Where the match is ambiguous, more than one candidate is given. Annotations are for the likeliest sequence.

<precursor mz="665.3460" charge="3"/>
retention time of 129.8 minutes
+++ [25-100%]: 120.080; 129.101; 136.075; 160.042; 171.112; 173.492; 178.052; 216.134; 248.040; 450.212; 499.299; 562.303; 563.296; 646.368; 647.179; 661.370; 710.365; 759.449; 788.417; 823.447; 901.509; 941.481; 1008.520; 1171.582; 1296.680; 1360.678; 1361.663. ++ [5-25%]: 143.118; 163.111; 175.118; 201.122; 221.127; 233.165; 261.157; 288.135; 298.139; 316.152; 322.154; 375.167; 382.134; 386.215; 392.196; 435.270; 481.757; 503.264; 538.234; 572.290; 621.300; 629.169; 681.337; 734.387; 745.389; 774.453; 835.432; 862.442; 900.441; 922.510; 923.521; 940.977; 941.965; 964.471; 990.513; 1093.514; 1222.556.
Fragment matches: 175.12 [y1 +R] | 322.15 [y2 +M[Oxidation]] | 450.21 [y3 +Q] | 563.30 [y4 +L] | 710.37 [y5 +F] | 823.45 [y6 +L] | 1360.68 [y11] | 940.98 [y16++] | 171.11 [b2 +LG] | 788.42 [b8] | 1008.52 [b10 +GY] | 1171.58 [b11 +Y] | 386.22 [y3-CH4SO] | 499.30 [y4-CH4SO] | 646.37 [y5-CH4SO] | 759.45 [y6-CH4SO] | 922.51 [y7-CH4SO] | 1296.68 [y11-CH4SO] | 990.51 [b10-H2O] | 143.12 [a2] | 375.17 [int(PGGY)] | 120.08 [immonium F] | 136.08 [immonium Y] | 923.52 [y7-CH4SO M+1] | 941.48 [y16++ M+1]
Likeliest peptide: LGTFSKPGGYYLFLQM[Oxidation]R (99%)
Elemental formula: C94H140N22O24S; Calculated mass: 1993.0132 Da; Precursor error: +1.5 ppm; Cleavages seen: 11 of 16; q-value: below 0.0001; Precursor neutral mass: 1993.016 Da; Residues whose order the peaks leave open: T3-K6, P7-G8, G9-Y10
Probably co-isolated: FRSETITEEELVGLMNK [z=3] - 261.16 [y2] | 392.20 [y3] | 562.30 [y5] | 621.30 [b5] | 661.37 [y6] | 734.39 [b6] | 774.45 [y7] | 835.43 [b7] | 964.47 [b8] | 1093.51 [b9] | 1222.56 [b10]

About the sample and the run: Species of origin: Mus musculus. Proteins were proteolysed with trypsin. For these measurements the instrument was Orbitrap Fusion Lumos and fragmentation was done by HCD.